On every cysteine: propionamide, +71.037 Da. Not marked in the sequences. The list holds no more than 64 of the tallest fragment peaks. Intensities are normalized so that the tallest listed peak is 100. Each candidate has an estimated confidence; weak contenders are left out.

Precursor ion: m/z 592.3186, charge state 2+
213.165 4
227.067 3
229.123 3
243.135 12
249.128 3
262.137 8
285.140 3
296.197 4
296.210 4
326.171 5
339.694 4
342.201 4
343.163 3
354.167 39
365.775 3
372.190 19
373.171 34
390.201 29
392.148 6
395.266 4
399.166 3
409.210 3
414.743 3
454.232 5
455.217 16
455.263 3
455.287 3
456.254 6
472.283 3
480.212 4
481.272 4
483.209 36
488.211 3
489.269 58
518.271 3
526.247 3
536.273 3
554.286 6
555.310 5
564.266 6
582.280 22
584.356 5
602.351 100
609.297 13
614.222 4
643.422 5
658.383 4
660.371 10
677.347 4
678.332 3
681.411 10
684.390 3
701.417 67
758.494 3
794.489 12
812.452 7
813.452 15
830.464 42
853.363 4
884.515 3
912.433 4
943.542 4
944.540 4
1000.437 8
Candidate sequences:
1. [Glu->pyro-Glu]-EELEVLVQDK	fair, 75%
Annotated peaks:
602.35 → y(5)
701.42 → y(6)
489.27 → y(4)
830.46 → y(7)
354.17 → b(3)
483.21 → b(4)
373.17 → y(3)-NH3
390.20 → y(3)
582.28 → b(5)
372.19 → y(3)-H2O
455.22 → a(4)
243.14 → int EL
262.14 → y(2)
812.45 → y(7)-H2O
554.29 → a(5)
564.27 → b(5)-H2O
326.17 → a(3)
944.54 → y(8) iso1
943.54 → y(8)
342.20 → y(6)-H2O^2+
677.35 → b(6)-H2O
684.39 → y(6)-NH3
343.16 → int VQD
455.29 → int LEVL
472.28 → y(8)^2+

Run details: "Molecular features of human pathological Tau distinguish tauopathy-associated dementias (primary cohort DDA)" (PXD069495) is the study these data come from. Species of origin: Homo sapiens. Sample conditions: material: cerebral cortex; clinical group: chronic traumatic encephalopathy; extract: sarkosyl-insoluble fraction. The protease here was trypsin. The mass spectrometer was timsTOF Pro.